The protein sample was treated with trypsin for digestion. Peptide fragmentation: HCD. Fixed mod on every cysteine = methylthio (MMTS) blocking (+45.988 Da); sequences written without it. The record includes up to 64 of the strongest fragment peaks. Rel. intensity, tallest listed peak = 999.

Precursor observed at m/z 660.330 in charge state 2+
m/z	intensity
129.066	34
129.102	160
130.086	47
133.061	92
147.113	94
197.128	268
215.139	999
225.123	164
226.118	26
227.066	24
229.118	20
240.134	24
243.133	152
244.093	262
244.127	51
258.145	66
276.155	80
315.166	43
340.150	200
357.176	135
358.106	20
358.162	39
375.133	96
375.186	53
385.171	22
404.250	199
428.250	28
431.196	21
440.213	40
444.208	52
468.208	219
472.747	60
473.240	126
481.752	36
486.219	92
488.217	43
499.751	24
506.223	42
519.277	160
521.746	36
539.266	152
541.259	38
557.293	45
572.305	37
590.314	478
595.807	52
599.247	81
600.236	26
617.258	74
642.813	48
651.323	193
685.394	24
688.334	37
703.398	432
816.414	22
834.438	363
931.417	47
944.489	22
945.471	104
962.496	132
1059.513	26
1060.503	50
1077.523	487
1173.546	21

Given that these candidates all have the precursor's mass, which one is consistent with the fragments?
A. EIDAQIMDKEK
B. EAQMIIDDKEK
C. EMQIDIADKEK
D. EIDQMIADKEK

D; EIDQMIADKEK. The b and y ion matches total 12 for A, 6 for B, 9 for C and 17 for D.

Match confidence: 0.99
Assignments: a(2) at 215.139 | y(9) at 1077.523 | y(5) at 590.314 | y(6) at 703.398 | y(7) at 834.438 | int DQ at 244.093 | b(4)-H2O at 468.208 | b(3)-H2O at 340.150 | y(3) at 404.250 | p-H2O^2 at 651.323 | b(2)-H2O at 225.123 | y(1)-H2O at 129.102 | y(4) at 519.277 | b(2) at 243.133 | y(9)^2 at 539.266 | int IDQ at 357.176 | y(8) at 962.496 | y(8)-NH3^2 at 473.240 | y(8)-NH3 at 945.471 | int DQM at 375.133 | y(1) at 147.113 | b(4) at 486.219 | b(5)-H2O at 599.247 | y(2) at 276.155 | b(5) at 617.258 | y(2)-H2O at 258.145 | y(8)-H2O^2 at 472.747 | y(10)^2 at 595.807 | int ADKE at 444.208 | int DK at 244.127 | y(9)-NH3 at 1060.503 | y(1)-NH3 at 130.086 | int ADK at 315.166 | int IDQM at 488.217 | b(3) at 358.162 | y(5)-H2O at 572.305 | y(8)^2 at 481.752 | int IADK at 428.250 | b(5)-NH3 at 600.236 | y(9)-H2O at 1059.513 | y(6)-H2O at 685.394 | y(8)-H2O at 944.489 | int MIAD at 431.196 | b(10) at 1173.546 | int ID at 229.118